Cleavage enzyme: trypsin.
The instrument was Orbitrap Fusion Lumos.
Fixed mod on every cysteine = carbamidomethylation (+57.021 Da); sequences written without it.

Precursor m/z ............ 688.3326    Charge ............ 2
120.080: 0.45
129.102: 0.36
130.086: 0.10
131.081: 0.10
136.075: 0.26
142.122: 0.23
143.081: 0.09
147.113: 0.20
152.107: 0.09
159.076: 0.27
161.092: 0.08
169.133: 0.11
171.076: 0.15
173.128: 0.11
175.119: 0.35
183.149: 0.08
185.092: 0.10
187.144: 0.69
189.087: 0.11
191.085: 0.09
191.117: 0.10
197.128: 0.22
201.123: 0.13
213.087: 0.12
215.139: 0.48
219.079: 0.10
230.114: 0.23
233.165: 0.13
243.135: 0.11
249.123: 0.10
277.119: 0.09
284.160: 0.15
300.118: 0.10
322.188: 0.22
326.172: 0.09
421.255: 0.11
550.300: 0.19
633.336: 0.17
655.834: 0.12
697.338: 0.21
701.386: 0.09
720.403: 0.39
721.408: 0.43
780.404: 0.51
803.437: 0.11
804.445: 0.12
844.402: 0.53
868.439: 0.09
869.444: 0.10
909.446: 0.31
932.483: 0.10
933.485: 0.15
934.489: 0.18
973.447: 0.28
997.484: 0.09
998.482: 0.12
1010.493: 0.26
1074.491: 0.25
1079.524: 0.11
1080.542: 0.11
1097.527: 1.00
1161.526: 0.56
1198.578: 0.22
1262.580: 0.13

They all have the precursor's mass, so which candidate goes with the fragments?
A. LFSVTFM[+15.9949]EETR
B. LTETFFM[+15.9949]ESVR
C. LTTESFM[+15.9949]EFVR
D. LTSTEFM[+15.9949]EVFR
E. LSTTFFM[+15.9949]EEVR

Answer: D

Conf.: confident
Ions assigned: y1 (175.119), y2 (322.188), y3 (421.255), y4 (550.300), y5 (697.338), y6 (844.402), y7 (973.447), y8 (1074.491), y9 (1161.526), y10 (1262.580), b2 (215.139), y5-CH4SO (633.336), y6-CH4SO (780.404), y7-CH4SO (909.446), y8-CH4SO (1010.493), y9-CH4SO (1097.527), y10-CH4SO (1198.578), b2-H2O (197.128), b3-H2O (284.160), a2 (187.144), imm. F (120.080)